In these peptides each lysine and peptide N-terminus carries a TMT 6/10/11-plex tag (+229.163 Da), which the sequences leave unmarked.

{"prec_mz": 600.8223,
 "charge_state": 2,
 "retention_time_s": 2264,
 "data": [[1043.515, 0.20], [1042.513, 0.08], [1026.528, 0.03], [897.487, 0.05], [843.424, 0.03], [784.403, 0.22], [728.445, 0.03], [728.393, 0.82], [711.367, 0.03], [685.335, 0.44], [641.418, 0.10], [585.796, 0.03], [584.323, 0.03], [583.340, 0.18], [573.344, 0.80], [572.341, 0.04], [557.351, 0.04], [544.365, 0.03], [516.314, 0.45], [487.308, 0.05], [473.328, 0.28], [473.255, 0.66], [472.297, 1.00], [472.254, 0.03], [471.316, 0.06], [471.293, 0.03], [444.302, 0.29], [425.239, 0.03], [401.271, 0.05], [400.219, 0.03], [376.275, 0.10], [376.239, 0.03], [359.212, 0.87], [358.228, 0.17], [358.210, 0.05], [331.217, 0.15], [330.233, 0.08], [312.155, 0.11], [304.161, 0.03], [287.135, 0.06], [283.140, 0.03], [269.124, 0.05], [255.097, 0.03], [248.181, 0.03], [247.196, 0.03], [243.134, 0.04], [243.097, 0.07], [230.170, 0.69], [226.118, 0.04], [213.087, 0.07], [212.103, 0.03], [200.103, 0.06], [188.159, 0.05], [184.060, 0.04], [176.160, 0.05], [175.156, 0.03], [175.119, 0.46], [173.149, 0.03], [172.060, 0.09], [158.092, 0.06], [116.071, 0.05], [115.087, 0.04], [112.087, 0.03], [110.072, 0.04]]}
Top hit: QDPDVIER [near certain]
Calculated mass: 1199.6349 Da | Precursor error: -4.0 ppm | Bond coverage: 6 of 7 | From protein: Hemopexin (HPX, F6X1I8) | Species: Equus caballus | Residues the ladder does not order: P3-D4
Peaks accounted for:
y1 +R	175.119
y2 +E	304.161
y4 +VI	516.314
y6 +PD	728.393
y7 +D	843.424
b1 +Q	358.228
b2 +D	473.255
b4 +PD	685.335
b5 +V	784.403
b6 +I	897.487
b7 +E	1026.528
y1-NH3	158.092
y2-NH3	287.135
y3-NH3	400.219
y6-NH3	711.367
a1	330.233
PDV internal	312.155
PDVI internal	425.239
immonium R-NH3	112.087
intact tag	230.170

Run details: The biological source of the sample is Equus caballus. Snap-frozen gluteal muscle in RIPA buffer; FASP trypsin digest; C18 desalting; TMT10 labelling, pooled; OFFGEL fractionation into 12 fractions; EASY-nLC 1200 C18 nano-LC; Q Exactive HF-X, top 20 HCD. Recorded for this sample: strain: Warmblood; material: gluteus medius muscle; mixed groups: myofibrillar myopathy and control horses in one TMT10 set; extract: RIPA buffer protein extract, tryptic peptides. Cleaved with trypsin.